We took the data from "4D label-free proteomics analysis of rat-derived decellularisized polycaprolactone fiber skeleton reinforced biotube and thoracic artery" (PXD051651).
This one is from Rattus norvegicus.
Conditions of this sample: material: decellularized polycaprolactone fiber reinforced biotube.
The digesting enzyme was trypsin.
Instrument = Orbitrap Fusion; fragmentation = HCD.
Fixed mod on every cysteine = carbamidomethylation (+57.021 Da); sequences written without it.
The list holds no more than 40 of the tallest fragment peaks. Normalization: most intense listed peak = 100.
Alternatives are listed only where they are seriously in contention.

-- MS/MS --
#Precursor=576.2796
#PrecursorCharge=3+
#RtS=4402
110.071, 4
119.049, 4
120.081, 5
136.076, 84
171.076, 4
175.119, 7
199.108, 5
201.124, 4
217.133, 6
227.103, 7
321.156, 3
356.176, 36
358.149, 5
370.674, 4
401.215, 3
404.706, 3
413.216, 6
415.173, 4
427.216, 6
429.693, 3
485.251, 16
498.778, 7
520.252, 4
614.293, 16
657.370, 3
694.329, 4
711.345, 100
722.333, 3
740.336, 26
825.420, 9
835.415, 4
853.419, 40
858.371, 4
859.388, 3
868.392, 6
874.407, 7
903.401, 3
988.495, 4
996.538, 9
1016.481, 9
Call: GYHGPLDLYPEFYR
Confidence: 99%
Competing matches: none
PTMs: none; Chemical formula: C83H111N19O22; Intensity explained: 82%; Bond coverage: 8 of 13
What each peak is: 110.071 = imm(H) | 120.081 = imm(F) | 136.076 = imm(Y) | 175.119 = y1 | 199.108 = int. PE-CO | 227.103 = int. PE | 321.156 = y2-NH3 | 356.176 = y5 2+ | 358.149 = b3 | 370.674 = b7 2+ | 415.173 = b4 | 427.216 = b8 2+ | 485.251 = y3 | 614.293 = y4 | 711.345 = y5 | 740.336 = b7 | 825.420 = a8 | 853.419 = b8 | 874.407 = y6 | 1016.481 = b9